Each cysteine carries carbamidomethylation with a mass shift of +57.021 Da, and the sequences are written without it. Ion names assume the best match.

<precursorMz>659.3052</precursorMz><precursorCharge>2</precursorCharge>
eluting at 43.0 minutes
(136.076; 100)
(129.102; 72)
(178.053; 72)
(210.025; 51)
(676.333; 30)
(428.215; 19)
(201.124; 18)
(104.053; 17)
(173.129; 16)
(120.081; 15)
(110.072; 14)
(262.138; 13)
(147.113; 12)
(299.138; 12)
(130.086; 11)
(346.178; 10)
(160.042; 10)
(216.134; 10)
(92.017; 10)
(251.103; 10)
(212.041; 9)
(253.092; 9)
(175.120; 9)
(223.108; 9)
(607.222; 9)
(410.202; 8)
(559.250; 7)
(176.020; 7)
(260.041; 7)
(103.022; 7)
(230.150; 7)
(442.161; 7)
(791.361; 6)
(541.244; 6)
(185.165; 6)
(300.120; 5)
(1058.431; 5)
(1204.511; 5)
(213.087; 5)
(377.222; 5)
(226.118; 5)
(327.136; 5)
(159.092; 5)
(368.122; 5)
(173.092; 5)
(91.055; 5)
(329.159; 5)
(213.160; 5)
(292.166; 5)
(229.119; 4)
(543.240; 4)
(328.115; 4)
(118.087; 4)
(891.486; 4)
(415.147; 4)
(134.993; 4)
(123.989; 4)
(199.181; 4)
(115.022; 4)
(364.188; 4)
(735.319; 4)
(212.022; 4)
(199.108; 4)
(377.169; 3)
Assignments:
imm. M 104.053
y1 118.087
imm. Y 136.076
a2 173.129
b2 201.124
PDS internal 300.120
DPD internal 328.115
b3-H2O 346.178
b3 364.188
y3 377.222
DPDS internal 415.147
PDSK internal 428.215
YYD internal 442.161
y9 2+ 559.250
y6 676.333
y7 791.361
y10 1204.511
Peptide: ISYYDPDSKMV [90%]
Formula: C59H88N12O20S
Mass error: -0.0 ppm
Cleavages seen: 7 of 10
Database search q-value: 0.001
Taxon: Arabidopsis thaliana
Observed mass: 1316.596 Da
Peptide ends: one end was not made by the enzyme

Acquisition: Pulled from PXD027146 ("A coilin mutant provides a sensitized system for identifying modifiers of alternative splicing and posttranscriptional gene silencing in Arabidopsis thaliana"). The biological material was derived from Arabidopsis thaliana. Recorded for this sample: strain: Col-0; material: seedlings; time: 2 weeks old. The sample was digested using trypsin. Setup: Q Exactive, HCD.